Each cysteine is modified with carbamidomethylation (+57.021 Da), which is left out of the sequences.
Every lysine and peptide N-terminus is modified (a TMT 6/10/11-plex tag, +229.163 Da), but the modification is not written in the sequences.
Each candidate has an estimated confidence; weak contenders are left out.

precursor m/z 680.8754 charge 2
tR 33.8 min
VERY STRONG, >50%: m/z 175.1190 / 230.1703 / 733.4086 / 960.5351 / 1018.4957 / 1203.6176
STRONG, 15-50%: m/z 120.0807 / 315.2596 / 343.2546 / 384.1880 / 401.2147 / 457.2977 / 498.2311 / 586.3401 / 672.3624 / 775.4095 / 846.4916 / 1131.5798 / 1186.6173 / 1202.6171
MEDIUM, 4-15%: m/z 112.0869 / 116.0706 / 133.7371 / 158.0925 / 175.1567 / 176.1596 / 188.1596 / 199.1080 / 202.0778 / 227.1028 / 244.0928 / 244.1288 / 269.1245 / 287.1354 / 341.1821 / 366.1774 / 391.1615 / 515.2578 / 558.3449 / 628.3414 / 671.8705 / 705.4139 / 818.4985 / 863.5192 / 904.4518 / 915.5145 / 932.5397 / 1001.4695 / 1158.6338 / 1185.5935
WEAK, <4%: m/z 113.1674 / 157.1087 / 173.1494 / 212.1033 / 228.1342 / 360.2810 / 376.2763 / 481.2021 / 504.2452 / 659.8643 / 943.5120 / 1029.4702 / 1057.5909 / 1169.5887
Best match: INEFLNPER - 99%
Modified residues: only the fixed ones
Theoretical neutral mass: 1359.7350 Da
Mass error: +0.9 ppm
Explained intensity: 74%
Bonds covered: 8 of 8
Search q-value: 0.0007
Order not shown by the fragments: none
Peaks accounted for:
* 112.0869 = imm. R-NH3
* 120.0807 = imm. F
* 157.1087 = y1-H2O
* 158.0925 = y1-NH3
* 175.1190 = y1
* 199.1080 = internal PE-CO
* 212.1033 = internal NP
* 227.1028 = internal PE
* 228.1342 = internal LN
* 230.1703 = intact tag
* 244.0928 = internal NE
* 287.1354 = y2-NH3
* 315.2596 = a1
* 343.2546 = b1
* 384.1880 = y3-NH3
* 391.1615 = internal NEF
* 401.2147 = y3
* 457.2977 = b2
* 498.2311 = y4-NH3
* 504.2452 = internal NEFL
* 515.2578 = y4
* 558.3449 = a3
* 586.3401 = b3
* 628.3414 = y5
* 671.8705 = parent-H2O^2+
* 672.3624 = parent-NH3^2+
* 705.4139 = a4
* 733.4086 = b4
* 775.4095 = y6
* 818.4985 = a5
* 846.4916 = b5
* 904.4518 = y7
* 932.5397 = a6
* 943.5120 = b6-NH3
* 960.5351 = b6
* 1001.4695 = y8-NH3
* 1018.4957 = y8
* 1057.5909 = b7

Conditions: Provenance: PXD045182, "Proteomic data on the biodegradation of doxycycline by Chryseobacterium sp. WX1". Organism: Chryseobacterium sp. P567. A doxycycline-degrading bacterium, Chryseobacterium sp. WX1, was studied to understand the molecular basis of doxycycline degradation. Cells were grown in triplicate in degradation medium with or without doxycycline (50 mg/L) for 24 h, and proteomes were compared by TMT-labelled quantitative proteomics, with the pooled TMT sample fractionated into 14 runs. The sample: strain: WX1; material: cells; time: 24 h; medium: doxycycline degradation medium. Cleaved with trypsin. How were the spectra acquired? On Orbitrap Exploris 480, using HCD.